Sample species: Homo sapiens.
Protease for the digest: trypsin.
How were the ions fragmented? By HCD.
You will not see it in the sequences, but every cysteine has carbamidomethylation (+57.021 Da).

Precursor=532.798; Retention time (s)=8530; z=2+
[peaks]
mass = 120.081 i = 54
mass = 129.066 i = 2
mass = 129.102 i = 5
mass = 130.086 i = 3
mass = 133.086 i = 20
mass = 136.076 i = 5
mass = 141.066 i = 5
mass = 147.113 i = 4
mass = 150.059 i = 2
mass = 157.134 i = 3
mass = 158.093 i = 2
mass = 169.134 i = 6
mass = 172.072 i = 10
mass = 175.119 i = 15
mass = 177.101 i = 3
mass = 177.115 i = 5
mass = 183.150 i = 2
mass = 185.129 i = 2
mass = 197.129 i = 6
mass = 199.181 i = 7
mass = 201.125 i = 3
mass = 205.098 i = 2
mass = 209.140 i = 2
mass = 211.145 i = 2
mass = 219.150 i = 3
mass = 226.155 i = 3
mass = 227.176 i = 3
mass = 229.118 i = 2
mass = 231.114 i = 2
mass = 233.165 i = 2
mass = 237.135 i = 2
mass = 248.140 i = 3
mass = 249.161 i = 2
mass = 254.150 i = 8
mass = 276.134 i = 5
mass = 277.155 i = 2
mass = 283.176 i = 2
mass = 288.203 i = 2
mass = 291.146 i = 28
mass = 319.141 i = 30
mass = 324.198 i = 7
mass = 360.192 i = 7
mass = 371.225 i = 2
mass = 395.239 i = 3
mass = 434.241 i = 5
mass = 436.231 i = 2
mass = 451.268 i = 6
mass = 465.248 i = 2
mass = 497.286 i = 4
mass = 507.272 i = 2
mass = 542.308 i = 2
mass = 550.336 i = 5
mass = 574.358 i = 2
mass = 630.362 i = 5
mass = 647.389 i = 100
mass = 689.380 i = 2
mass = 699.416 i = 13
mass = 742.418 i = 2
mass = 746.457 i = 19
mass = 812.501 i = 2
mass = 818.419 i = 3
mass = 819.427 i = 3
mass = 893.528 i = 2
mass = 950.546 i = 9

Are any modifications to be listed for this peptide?
Yes, list carbamylation on the N-terminus.

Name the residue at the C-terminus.
R, that is, arginine.

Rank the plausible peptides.
(+43.01)-AGFVPVYLR (near certain, 99%)

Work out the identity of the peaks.
120.081 -> immonium F, 136.076 -> immonium Y, 158.093 -> y1-NH3, 169.134 -> internal VP-CO, 172.072 -> b2, 175.119 -> y1, 177.101 -> internal GF-CO, 197.129 -> internal VP, 205.098 -> internal GF, 249.161 -> internal YL-CO, 277.155 -> internal YL, 288.203 -> y2, 291.146 -> a3, 319.141 -> b3, 324.198 -> y5^2, 360.192 -> internal PVY, 434.241 -> y3-NH3, 451.268 -> y3, 550.336 -> y4, 630.362 -> y5-NH3, 647.389 -> y5, 746.457 -> y6, 893.528 -> y7, 950.546 -> y8

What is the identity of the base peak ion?
It is y5 at m/z 647.389: the last 5 residues (PVYLR), charge 1+.

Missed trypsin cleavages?
It has none.

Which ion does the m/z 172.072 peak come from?
The m/z 172.072 peak is b2, meaning the first 2 residues (AG), charge 1+.